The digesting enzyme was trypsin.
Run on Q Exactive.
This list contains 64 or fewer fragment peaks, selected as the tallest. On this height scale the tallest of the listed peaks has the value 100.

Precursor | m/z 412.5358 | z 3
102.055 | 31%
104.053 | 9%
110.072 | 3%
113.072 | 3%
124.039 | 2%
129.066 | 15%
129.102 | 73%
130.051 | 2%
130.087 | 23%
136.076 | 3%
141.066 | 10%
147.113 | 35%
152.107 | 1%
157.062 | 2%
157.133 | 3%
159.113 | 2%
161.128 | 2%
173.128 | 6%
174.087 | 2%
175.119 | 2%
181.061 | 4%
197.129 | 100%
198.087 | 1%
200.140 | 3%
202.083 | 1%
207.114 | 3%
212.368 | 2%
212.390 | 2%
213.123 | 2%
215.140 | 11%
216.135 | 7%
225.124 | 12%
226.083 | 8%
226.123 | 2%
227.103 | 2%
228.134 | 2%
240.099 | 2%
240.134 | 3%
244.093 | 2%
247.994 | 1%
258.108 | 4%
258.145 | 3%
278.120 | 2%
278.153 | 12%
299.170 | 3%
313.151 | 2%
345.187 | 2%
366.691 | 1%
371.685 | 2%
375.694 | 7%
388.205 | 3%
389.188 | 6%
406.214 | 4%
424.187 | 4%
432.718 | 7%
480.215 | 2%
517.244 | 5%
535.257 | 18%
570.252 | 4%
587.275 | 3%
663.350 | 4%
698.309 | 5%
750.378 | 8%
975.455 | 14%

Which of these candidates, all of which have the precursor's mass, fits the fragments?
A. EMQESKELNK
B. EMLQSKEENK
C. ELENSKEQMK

Answer: C
Matched b and y ion counts: 2 for A, 2 for B and 8 for C.

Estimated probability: 99%
Annotation: 129.102: y(1)-18; 147.113: y(1); 102.055: a(1); 130.087: y(1)-17; 535.257: y(4); 975.455: y(8)-18; 225.124: b(2)-18; 278.153: y(2); 215.140: a(2); 104.053: imm(M); 750.378: y(6); 432.718: y(7)^2; 375.694: y(6)^2; 389.188: y(3)-17; 517.244: y(4)-18; 663.350: y(5); 406.214: y(3); 388.205: y(3)-18; 366.691: y(6)-18^2